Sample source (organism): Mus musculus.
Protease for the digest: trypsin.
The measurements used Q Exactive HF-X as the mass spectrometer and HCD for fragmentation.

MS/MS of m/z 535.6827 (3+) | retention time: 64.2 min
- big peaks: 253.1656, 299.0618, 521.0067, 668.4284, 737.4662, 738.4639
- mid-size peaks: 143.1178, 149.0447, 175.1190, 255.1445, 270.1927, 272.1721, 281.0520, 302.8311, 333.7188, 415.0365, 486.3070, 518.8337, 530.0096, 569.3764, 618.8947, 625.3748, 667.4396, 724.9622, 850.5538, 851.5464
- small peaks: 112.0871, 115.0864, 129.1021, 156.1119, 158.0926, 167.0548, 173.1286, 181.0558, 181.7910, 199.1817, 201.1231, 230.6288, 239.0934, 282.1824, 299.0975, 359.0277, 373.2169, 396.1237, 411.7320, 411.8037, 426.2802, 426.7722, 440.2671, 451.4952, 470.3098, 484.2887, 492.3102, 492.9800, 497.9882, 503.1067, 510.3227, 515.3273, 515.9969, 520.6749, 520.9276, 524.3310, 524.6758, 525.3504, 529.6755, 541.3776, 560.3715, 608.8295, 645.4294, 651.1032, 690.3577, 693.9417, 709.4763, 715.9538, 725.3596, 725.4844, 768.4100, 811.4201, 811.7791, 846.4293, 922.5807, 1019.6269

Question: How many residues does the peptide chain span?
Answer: 14 residues.

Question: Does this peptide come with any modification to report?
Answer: No, there is none to report.

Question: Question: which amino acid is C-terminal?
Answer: R (arginine).

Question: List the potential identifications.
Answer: IRVTVPALLRLTPR
Estimated probability: 99%
Other possibilities: none

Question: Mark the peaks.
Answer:
- y1, 175.12
- y2, 272.17
- y3, 373.22
- y4, 486.31
- y9 2+, 518.83
- y11 2+, 618.89
- y12 2+, 668.43
- y13 3+, 497.99
- b2, 270.19
- b4, 470.31
- b5, 569.38
- b6 2+, 333.72
- b7, 737.47
- b8, 850.55
- b10 2+, 560.37
- b12 2+, 667.44
- y1-NH3, 158.09
- y2-NH3, 255.14
- y5-NH3, 625.37
- y6-NH3, 738.46
- y7-NH3, 851.55
- y7-NH3 2+, 426.28
- y8-NH3, 922.58
- y9-NH3, 1019.63
- y9-NH3 2+, 510.32
- b2-NH3, 253.17
- a7, 709.48
- prec-H2O 3+, 529.68
- prec-NH3 3+, 530.01
- internal VT-CO, 173.13
- internal VT, 201.12
- internal PAL, 282.18
- immonium R-NH3, 112.09